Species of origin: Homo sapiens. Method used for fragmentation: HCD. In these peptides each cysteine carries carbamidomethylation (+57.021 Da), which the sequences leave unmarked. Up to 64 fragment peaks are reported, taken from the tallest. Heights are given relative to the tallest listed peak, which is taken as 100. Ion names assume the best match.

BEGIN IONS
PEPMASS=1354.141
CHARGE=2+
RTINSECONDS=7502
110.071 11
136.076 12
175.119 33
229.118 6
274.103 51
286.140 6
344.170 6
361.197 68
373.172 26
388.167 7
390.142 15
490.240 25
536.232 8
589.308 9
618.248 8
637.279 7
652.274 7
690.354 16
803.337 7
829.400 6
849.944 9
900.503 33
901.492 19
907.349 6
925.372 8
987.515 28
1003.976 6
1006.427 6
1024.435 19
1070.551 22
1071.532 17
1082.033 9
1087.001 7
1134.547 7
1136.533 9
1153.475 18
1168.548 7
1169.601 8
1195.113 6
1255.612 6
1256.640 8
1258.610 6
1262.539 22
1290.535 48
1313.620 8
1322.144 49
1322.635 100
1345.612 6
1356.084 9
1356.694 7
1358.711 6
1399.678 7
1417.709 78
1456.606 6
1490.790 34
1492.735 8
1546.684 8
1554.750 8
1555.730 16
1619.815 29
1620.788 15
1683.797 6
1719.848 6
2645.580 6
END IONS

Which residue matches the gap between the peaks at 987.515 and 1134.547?
It works out to 147.032, which fits methionine (M) with oxidation (residue mass 147.035).

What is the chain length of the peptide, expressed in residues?
23 amino acid residues.

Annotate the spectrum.
110.071,immonium H
136.076,immonium Y
175.119,y1
229.118,int. EV
274.103,b3
286.140,int. GEV
344.170,y2-NH3
361.197,y2
373.172,b4
390.142,int. TCQ
490.240,y3
536.232,b5
589.308,y4
637.279,b6
690.354,y5
900.503,y7
907.349,b8-H2O
925.372,b8
987.515,y8
1006.427,b9-H2O
1024.435,b9
1134.547,y9
1153.475,b10
1262.539,a11
1290.535,b11
1345.612,precursor-NH3++
1399.678,y12-H2O
1417.709,y12
1456.606,b13-H2O
1554.750,y13
1619.815,y14-CH4SO
1683.797,y14

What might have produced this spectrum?
SGEVYTCQVEHPSVM(ox)SPLTVEWR (prob. 0.99)

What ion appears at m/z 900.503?
The peak at m/z 900.503 is the ion y7, which here means the last 7 residues (PLTVEWR), charge 1+.

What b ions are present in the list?
b3, b4, b5, b6, b8, b9, b10 and b11.

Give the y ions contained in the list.
y1, y2, y3, y4, y5, y7, y8, y9, y12, y13 and y14.